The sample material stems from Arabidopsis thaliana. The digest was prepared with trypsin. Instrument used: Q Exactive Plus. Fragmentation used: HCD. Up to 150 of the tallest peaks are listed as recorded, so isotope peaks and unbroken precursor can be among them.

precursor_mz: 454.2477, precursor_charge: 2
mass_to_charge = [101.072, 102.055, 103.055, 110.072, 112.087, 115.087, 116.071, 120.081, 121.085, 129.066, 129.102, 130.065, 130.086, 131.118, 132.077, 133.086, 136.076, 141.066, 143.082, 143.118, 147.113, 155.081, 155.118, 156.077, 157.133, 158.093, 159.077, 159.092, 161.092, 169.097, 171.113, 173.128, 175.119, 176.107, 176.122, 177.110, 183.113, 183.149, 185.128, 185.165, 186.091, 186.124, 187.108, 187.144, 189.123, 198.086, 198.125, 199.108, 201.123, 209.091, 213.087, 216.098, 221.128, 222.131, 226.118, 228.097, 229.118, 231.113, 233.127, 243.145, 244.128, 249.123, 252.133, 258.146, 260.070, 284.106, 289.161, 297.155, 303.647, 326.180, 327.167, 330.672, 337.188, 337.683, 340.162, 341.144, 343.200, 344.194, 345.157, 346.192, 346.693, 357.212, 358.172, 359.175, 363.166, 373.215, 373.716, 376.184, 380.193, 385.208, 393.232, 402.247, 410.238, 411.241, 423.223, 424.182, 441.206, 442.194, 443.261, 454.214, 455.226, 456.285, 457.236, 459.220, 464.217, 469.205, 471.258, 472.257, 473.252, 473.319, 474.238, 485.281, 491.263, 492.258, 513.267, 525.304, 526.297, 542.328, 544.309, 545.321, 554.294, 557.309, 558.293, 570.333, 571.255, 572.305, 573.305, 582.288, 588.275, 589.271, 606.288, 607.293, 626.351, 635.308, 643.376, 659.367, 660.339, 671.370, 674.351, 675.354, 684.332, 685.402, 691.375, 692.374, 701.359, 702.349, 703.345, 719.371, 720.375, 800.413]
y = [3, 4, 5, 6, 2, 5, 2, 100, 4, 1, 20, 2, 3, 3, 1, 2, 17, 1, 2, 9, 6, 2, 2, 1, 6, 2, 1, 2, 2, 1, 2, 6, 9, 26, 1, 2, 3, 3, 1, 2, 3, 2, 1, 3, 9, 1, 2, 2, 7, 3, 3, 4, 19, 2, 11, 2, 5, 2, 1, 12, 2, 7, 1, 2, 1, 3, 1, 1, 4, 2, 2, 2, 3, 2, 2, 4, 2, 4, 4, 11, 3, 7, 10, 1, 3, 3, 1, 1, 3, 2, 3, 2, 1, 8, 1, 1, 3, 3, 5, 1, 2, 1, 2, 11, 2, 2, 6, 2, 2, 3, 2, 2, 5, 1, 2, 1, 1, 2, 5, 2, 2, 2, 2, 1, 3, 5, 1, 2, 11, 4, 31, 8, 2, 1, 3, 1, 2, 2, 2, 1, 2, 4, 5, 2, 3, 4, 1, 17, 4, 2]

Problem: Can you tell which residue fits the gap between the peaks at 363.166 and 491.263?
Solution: The residue matching the gap of 128.097 is lysine (K), residue mass 128.095.

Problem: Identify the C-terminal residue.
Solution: Residue: alanine (A).

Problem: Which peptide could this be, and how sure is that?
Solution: FTNKDIVA 90%

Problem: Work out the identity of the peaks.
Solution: 120.08 -> imm. F, 121.09 -> imm. F 13C, 171.11 -> y2-H2O, 189.12 -> y2, 221.13 -> a2, 222.13 -> a2 13C, 231.11 -> b2-H2O, 249.12 -> b2, 303.65 -> b5^2, 326.18 -> internal TNK-H2O, 344.19 -> internal TNK, 345.16 -> b3-H2O, 357.21 -> internal KDI, 358.17 -> internal NKD, 359.18 -> internal NKD 13C, 363.17 -> b3, 459.22 -> internal TNKD, 471.26 -> internal NKDI, 472.26 -> internal NKDI 13C, 473.25 -> b4-H2O, 474.24 -> b4-NH3, 491.26 -> b4, 588.28 -> b5-H2O, 606.29 -> b5, 607.29 -> b5 13C, 659.37 -> y6, 691.38 -> a6, 692.37 -> a6 13C, 701.36 -> b6-H2O, 702.35 -> b6-NH3, 719.37 -> b6, 720.38 -> b6 13C

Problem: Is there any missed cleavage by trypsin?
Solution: Uncut after K4; total 1.

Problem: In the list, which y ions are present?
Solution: y2 and y6.

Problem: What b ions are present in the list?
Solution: b2, b3, b4, b5 and b6.